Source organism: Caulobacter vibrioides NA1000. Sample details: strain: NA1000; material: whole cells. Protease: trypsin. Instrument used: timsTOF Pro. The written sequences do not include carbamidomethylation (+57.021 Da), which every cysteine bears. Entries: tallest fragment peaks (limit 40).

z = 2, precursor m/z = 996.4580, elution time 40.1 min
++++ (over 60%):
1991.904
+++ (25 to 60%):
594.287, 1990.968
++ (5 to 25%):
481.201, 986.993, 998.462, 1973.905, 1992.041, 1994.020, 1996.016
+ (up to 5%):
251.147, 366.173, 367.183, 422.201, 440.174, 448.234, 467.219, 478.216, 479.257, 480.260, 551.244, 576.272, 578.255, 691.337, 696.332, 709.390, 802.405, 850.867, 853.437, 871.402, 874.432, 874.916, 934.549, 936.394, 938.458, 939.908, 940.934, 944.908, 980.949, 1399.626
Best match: LHDIDPPMTAFFEDSEK 90%
Modified residues: none
Elemental formula: C89H130N20O30S
Calculated mass: 1990.8982 Da
Mass error: +1.6 ppm
Share of listed intensity explained: 54%
Cleavages seen: 7 of 16
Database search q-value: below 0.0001
Taxon: Caulobacter vibrioides
Neutral mass: 1990.901 Da
Peak annotations: y4 (478.216), y15++ (871.402), y16++ (939.908), b2 (251.147), b3 (366.173), b4 (479.257), b5 (594.287), b6 (691.337), b5-H2O (576.272), p (1991.904)